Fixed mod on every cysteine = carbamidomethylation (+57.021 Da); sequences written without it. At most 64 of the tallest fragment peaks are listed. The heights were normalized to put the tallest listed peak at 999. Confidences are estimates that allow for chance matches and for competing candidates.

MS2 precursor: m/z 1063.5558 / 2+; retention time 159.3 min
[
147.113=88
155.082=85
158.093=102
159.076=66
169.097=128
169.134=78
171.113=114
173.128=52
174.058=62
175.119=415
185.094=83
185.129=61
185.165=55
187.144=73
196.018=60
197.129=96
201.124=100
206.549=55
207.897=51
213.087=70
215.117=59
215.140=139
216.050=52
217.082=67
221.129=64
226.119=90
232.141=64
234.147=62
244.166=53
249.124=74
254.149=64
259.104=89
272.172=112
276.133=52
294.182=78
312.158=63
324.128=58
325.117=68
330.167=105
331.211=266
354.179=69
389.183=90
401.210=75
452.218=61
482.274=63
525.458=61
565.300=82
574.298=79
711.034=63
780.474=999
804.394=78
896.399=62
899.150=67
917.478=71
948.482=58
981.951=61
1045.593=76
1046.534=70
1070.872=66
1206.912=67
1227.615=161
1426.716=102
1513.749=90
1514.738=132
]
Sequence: VALTDLSAQFYLTEQDVGR (good)
Modifications: none
Chemical formula: C94H148N24O32
Mass error: +13.1 ppm
Intensity explained: 29%
Cleavages seen: 11 of 18
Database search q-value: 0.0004
Species: Chlamydomonas reinhardtii
Precursor neutral mass: 2125.097 Da
Fragment matches:
[
147.113=88 [?]
155.082=85 [?]
158.093=102 [y1-NH3+]
159.076=66 [?]
169.097=128 [?]
169.134=78 [?]
171.113=114 [b2+]
173.128=52 [?]
174.058=62 [?]
175.119=415 [y1+]
185.094=83 [?]
185.129=61 [?]
185.165=55 [?]
187.144=73 [?]
196.018=60 [?]
197.129=96 [?]
201.124=100 [?]
206.549=55 [?]
207.897=51 [?]
213.087=70 [?]
215.117=59 [y2-NH3+]
215.140=139 [?]
216.050=52 [?]
217.082=67 [?]
221.129=64 [?]
226.119=90 [?]
232.141=64 [y2+]
234.147=62 [?]
244.166=53 [?]
249.124=74 [?]
254.149=64 [?]
259.104=89 [?]
272.172=112 [?]
276.133=52 [?]
294.182=78 [?]
312.158=63 [int. LTD-H2O]
324.128=58 [?]
325.117=68 [?]
330.167=105 [int. LTD]
331.211=266 [y3+]
354.179=69 [?]
389.183=90 [?]
401.210=75 [?]
452.218=61 [?]
482.274=63 [?]
525.458=61 [?]
565.300=82 [?]
574.298=79 [y5+]
711.034=63 [?]
780.474=999 [?]
804.394=78 [y7+]
896.399=62 [?]
899.150=67 [?]
917.478=71 [y8+]
948.482=58 [?]
981.951=61 [?]
1045.593=76 [?]
1046.534=70 [b10+]
1070.872=66 [?]
1206.912=67 [?]
1227.615=161 [y10+]
1426.716=102 [y12+]
1513.749=90 [y13+]
1514.738=132 [?]
]

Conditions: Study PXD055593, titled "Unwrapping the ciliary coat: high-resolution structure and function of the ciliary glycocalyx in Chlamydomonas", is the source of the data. The sample originates from Chlamydomonas reinhardtii. Experimental condition: strain: M32; genotype: wild type; material: isolated cilia. The digesting enzyme was trypsin. Which instrument and fragmentation? Q Exactive HF and HCD.